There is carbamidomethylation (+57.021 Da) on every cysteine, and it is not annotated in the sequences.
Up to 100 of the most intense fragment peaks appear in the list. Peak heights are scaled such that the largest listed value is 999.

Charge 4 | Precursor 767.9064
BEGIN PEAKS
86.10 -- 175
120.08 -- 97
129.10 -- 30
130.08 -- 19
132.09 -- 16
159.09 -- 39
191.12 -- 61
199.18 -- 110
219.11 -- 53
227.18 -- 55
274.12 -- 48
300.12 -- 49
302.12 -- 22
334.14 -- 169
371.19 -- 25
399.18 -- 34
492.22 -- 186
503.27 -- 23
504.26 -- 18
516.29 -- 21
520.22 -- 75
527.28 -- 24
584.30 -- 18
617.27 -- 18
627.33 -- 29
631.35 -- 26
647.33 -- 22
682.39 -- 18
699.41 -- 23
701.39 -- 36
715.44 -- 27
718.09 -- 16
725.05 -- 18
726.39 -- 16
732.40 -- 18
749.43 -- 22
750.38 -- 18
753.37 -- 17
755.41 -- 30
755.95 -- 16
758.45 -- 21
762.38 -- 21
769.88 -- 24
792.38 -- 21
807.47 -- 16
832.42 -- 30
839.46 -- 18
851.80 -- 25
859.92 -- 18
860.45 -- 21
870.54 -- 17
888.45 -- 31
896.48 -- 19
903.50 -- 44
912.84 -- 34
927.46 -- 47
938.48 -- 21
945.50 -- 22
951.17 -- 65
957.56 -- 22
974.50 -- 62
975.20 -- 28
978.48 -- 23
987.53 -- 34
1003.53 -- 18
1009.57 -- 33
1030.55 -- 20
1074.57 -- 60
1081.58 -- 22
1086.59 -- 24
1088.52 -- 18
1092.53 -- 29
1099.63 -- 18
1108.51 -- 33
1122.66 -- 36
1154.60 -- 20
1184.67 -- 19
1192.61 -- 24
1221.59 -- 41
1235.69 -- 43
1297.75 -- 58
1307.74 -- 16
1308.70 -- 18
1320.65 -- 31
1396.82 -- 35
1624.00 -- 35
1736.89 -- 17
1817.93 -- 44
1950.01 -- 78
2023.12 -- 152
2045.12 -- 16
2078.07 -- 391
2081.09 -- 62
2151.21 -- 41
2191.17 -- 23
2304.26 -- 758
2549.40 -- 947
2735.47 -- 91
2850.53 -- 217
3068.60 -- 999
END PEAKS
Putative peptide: FADWPSDVKGNNDLLVITRPDVIGGIEK (45%) / FADWPSDVKGNNDLLVLTRPDVIGGIEK (45%)
The sequence fits with Ile and with Leu.
Observed mass: 3067.596 Da
Annotated peaks, taking the likeliest candidate: {"y5": 503.27, "y7": 715.44, "y11": 1184.67, "y12": 1297.75, "y13": 1396.82, "y19": 2023.12, "y20": 2151.21, "y24": 2549.40, "y25": 2735.47, "y26": 2850.53, "y27 3+": 974.50, "b2": 219.11, "b3": 334.14, "b4": 520.22, "b5": 617.27, "y1-H2O": 129.10, "y19-NH3 2+": 1003.53, "a2": 191.12, "parent": 3068.60, "int(PSDV)": 399.18, "int(PSDVK)": 527.28, "int(PSDVKG)": 584.30, "L/I immonium": 86.10, "F immonium": 120.08, "W immonium": 159.09}

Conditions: The origin of the sample is Pseudomonas fluorescens. Sample conditions: material: cells; medium: BHI broth; time: 24 h growth; extract: whole-cell lysate, tryptic digest. Digestion protease: trypsin. Acquisition was done on TripleTOF 6600.